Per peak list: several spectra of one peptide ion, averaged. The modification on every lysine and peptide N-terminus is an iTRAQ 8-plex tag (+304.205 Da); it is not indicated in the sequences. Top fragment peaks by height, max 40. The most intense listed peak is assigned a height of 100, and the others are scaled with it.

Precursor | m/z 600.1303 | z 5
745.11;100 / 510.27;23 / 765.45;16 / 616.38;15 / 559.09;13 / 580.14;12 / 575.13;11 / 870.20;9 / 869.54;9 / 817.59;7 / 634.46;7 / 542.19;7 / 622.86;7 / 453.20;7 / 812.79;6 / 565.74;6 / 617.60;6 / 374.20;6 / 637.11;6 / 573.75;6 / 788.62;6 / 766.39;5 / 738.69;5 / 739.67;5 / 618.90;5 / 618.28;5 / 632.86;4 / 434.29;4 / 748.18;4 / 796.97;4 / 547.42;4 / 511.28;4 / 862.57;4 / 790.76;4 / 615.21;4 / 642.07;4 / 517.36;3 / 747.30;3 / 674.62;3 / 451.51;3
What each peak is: 453.20 y3 +YDR | 510.27 y4 +G | 869.54 y12++ | 580.14 y12+++ | 745.11 y17+++ | 434.29 b1 +E | 547.42 b2 +I | 634.46 b3 +S | 765.45 b4 +M | 862.57 b5 +P | 616.38 b3-H2O | 511.28 y4 M+1 | 766.39 b4 M+1
Likeliest peptide: EISMPNGLLPLKDIEEVGYDR (secure)
Chemical formula: C119[13C]14H218N32[15N]2O41S; Bond coverage: 8 of 20

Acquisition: Sample species: Arabidopsis thaliana. Spectra were acquired by CID fragmentation. Expect fragment mass errors of up to 0.5 m/z.